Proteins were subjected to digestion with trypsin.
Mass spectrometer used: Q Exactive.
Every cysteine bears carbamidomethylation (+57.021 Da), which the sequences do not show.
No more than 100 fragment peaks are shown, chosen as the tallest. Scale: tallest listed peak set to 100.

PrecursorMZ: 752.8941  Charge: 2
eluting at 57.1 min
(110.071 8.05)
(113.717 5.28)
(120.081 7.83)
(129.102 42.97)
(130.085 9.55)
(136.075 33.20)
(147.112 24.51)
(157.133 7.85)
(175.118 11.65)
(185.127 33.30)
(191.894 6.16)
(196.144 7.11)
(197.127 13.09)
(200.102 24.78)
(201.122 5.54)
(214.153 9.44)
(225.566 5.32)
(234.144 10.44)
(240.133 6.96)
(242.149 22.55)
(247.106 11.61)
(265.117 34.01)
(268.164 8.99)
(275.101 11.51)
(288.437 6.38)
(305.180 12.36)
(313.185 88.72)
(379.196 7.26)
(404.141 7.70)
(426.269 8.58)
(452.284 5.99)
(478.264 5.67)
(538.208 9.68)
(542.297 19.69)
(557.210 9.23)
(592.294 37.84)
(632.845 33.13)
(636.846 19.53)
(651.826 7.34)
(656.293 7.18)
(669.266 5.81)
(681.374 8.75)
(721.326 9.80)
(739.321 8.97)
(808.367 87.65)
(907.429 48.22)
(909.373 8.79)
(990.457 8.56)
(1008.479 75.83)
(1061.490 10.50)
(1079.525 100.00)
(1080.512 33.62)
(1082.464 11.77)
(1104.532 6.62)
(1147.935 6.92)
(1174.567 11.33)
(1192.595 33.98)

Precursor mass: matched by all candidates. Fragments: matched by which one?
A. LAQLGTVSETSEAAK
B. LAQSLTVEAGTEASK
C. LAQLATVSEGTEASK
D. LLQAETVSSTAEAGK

Final answer: C, LAQLATVSEGTEASK.

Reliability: 99%
Fragment assignments:
  129.10 y1-H2O
  130.09 y1-NH3
  147.11 y1
  157.13 a2
  185.13 b2
  200.10 internal AQ
  201.12 internal TV
  214.15 internal QL-CO
  234.14 y2
  242.15 internal QL
  305.18 y3
  313.19 b3
  426.27 b4
  592.29 y6
  651.83 y13-H2O++
  721.33 y7
  808.37 y8
  907.43 y9
  990.46 y10-H2O
  1008.48 y10
  1061.49 y11-H2O
  1079.53 y11
  1192.60 y12